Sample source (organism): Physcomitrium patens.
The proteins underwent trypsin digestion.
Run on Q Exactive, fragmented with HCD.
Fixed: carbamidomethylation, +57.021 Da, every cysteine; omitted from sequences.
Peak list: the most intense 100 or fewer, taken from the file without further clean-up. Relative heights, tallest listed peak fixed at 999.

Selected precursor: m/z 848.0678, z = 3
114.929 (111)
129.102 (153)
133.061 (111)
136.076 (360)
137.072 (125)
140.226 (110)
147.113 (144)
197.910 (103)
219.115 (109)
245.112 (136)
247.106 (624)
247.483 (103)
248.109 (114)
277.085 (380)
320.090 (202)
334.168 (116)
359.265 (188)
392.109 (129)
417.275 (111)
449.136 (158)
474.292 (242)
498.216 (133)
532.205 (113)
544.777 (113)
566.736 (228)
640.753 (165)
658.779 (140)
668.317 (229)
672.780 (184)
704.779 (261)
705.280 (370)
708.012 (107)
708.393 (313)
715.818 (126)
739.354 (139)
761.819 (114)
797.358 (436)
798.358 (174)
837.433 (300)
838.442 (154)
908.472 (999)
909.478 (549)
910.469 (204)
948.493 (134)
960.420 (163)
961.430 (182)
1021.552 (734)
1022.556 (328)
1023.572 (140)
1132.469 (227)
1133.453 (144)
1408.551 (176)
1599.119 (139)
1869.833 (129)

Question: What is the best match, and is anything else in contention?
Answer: M[Oxidation]VHNGIEYGDM[Oxidation]ELIAEAYDVLK
Est. probability: 0.99

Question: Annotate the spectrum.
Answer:
- 147.113: y1 +K
- 359.265: y3 +VL
- 474.292: y4 +D
- 708.393: y6 +AY
- 837.433: y7 +E
- 908.472: y8 +A
- 1021.552: y9 +I
- 498.216: b4
- 668.317: b6 +GI
- 797.358: b7 +E
- 960.420: b8 +Y
- 1132.469: b10 +GD
- 566.736: b10++
- 1408.551: b12 +M[Oxidation]E
- 704.779: b12++
- 129.102: y1-H2O
- 219.115: a2
- 277.085: internal-M[Oxidation]E
- 320.090: internal-GDM[Oxidation]
- 392.109: internal-DM[Oxidation]E
- 449.136: internal-GDM[Oxidation]E
- 136.076: immonium Y
- 705.280: b12++ 13C
- 798.358: b7 13C
- 838.442: y7 13C
- 909.478: y8 13C
- 961.430: b8 13C
- 1022.556: y9 13C